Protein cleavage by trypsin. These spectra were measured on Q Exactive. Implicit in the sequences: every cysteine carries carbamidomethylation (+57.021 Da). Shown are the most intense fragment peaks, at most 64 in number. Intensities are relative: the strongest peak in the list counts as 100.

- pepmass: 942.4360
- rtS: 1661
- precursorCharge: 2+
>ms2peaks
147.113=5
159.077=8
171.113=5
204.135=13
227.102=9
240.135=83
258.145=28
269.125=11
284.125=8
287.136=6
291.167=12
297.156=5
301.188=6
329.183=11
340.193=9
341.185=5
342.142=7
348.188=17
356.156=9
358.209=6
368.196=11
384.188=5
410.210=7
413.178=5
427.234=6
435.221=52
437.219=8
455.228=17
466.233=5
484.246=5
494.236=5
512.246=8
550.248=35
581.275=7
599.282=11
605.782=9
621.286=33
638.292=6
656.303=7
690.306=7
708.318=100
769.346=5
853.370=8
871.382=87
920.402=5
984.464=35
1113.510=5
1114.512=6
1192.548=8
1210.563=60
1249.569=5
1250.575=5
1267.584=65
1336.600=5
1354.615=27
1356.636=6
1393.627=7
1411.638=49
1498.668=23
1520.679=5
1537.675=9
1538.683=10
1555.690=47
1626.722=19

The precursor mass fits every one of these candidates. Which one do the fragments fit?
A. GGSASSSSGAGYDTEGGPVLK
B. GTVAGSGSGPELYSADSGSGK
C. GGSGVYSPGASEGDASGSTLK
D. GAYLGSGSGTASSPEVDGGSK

B (GTVAGSGSGPELYSADSGSGK).

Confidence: 0.99
Fragment assignments:
147.113: y1
204.135: y2
291.167: y3
348.188: y4
435.221: y5
550.248: y6
621.286: y7
708.318: y8
871.382: y9
984.464: y10
1113.510: y11
1210.563: y12
605.782: y12++
1267.584: y13
1354.615: y14
1411.638: y15
1498.668: y16
1555.690: y17
1626.722: y18
159.077: b2
258.145: b3
329.183: b4
690.306: y8-H2O
853.370: y9-H2O
1192.548: y12-H2O
1249.569: y13-H2O
1336.600: y14-H2O
1393.627: y15-H2O
1537.675: y17-H2O
769.346: y17-H2O++
240.135: b3-H2O
368.196: b5-H2O
455.228: b6-H2O
512.246: b7-H2O
599.282: b8-H2O
656.303: b9-H2O
301.188: a4
171.113: internal VA
227.102: internal PE
284.125: internal GPE
1114.512: y11 13C
1250.575: y13-H2O 13C
1538.683: y17-H2O 13C